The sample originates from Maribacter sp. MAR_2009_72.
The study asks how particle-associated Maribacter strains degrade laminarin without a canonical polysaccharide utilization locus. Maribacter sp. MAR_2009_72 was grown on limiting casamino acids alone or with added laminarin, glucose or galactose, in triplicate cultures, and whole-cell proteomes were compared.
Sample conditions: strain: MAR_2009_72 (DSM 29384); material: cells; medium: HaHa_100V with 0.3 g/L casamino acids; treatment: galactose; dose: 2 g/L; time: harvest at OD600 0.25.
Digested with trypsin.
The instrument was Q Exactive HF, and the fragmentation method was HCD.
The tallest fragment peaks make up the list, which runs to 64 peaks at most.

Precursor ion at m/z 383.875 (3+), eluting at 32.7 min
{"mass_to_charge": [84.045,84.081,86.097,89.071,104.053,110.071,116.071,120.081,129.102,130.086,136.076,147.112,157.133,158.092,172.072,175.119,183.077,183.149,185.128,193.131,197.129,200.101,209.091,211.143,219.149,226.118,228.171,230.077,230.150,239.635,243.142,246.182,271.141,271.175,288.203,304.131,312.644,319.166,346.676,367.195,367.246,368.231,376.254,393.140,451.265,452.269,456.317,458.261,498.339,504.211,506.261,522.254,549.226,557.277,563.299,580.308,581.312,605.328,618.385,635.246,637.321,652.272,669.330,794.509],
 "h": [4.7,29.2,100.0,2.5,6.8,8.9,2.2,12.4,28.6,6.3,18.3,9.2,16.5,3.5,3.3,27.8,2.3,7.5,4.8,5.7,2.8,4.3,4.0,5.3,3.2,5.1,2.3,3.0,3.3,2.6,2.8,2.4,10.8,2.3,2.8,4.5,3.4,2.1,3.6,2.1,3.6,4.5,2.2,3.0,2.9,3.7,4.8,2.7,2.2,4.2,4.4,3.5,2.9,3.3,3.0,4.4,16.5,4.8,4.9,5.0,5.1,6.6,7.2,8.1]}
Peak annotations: L/I immonium (86.097), K-NH3 immonium (84.081), y_1 (175.119), Y immonium (136.076), M immonium (104.053), b_5 (652.272), y_3(2+) (193.131), b_5-NH3 (635.246), y_3-NH3 (368.231), y_3-H2O (367.246), y_1-NH3 (158.092), int(DNY) (393.140), y_2 (288.203), y_2-NH3 (271.175), y_4 (498.339)
Shortlist:
1) MKDNYIPLR | highly likely
Monoisotopic mass: 1148.6012 Da
Intensity explained: 45%
Bond coverage: 4 of 8
Precursor neutral mass: 1148.603 Da
Stretches of unproven order: M1-Y5